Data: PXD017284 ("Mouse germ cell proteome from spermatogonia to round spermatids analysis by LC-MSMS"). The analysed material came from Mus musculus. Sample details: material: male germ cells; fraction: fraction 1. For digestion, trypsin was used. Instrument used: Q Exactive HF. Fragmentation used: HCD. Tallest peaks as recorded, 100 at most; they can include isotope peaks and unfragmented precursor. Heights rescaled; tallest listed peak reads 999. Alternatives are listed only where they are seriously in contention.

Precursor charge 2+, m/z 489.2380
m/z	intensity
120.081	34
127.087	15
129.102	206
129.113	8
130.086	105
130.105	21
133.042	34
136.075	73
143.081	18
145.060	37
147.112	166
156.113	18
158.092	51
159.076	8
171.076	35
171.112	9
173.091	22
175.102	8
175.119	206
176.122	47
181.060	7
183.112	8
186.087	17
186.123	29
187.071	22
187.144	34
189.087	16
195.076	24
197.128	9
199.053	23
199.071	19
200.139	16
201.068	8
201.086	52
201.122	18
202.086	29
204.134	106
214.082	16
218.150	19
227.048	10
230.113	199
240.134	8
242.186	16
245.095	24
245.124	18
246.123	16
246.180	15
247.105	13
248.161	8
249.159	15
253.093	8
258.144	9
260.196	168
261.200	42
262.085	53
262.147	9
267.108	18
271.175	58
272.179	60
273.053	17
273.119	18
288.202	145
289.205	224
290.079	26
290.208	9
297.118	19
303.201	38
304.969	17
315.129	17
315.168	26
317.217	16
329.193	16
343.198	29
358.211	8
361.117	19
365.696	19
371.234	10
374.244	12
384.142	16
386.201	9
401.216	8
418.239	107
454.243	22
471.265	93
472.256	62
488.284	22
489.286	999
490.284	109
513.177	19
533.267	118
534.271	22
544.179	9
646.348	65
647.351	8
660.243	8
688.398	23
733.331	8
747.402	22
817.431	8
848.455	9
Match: C(+57.02)EASNIVGK
Chance of being right: 99%
Mods: carbamidomethylation on C1 | Molecular formula: C39H68N12O15S | Calculated monoisotopic mass: 976.4648 Da | Precursor mass error: -3.4 ppm | Organism: Mus musculus | Observed mass: 976.461 Da | Order taken from the database: C1-E2, S4-I6
Annotated peaks: 147.112 is y1; 204.134 is y2; 303.201 is y3; 688.398 is y7; 290.079 is b2; 361.117 is b3; 129.102 is y1-H2O; 130.086 is y1-NH3; 186.123 is y2-H2O; 544.179 is b5-H2O; 133.042 is a1; 262.085 is a2; 130.105 is y1-H2O iso1